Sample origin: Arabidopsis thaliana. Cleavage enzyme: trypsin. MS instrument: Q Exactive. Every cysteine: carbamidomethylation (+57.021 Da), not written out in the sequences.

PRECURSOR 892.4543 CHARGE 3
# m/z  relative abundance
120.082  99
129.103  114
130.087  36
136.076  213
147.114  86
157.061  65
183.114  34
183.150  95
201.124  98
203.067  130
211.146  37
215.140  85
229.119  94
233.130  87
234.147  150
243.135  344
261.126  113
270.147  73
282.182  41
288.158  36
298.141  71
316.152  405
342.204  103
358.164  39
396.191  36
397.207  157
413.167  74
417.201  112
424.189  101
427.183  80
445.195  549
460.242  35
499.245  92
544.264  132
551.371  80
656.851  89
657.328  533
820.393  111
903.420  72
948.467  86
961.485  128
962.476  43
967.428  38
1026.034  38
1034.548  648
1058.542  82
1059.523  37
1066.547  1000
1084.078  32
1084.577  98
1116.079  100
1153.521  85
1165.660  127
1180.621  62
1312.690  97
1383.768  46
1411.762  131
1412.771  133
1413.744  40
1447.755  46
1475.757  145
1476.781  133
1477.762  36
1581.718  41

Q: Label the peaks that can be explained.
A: 147.114 (y1 +K); 234.147 (y2 +S); 397.207 (y3 +Y); 657.328 (y5 +PY); 820.393 (y6 +Y); 967.428 (y7 +M(ox)); 1581.718 (y13); 961.485 (y16(2+) +AIR); 1066.547 (y18(2+) +PI); 1116.079 (y19(2+) +V); 203.067 (b2 +SD); 316.152 (b3 +L); 445.195 (b4 +E); 544.264 (b5 +V); 1058.542 (b19(2+)); 129.103 (y1-H2O); 130.087 (y1-NH3); 1034.548 (y18-CH4SO(2+)); 1084.078 (y19-CH4SO(2+)); 298.141 (b3-H2O); 427.183 (b4-H2O); 288.158 (a3); 417.201 (a4); 183.114 (int(TV-H2O)); 183.150 (int(PI-CO)); 201.124 (int(TV)); 211.146 (int(PI)); 215.140 (int(LE-CO)); 229.119 (int(DL)); 233.130 (int(YP-CO)); 243.135 (int(LE)); 261.126 (int(YP)); 282.182 (int(PIA)); 342.204 (int(LEV)); 358.164 (int(DLE)); 424.189 (int(YPY)); 551.371 (int(PIAIR)); 136.076 (Imm-Y)

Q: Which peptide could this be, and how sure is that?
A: SDLEVPIAIRPTSETVM(ox)YPYYSK (prob. 99%)

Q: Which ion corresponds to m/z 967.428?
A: Assignment for m/z 967.428: y7, i.e. the last 7 residues (MYPYYSK), charge 1+.

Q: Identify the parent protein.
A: Proline--tRNA ligase, cytoplasmic (At3g62120, Q9M1R2), residues 143 to 165; it is shared, with other genes numbering 3.

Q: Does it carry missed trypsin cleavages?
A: Zero.

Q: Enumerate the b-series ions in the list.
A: b2, b3, b4, b5 and b19.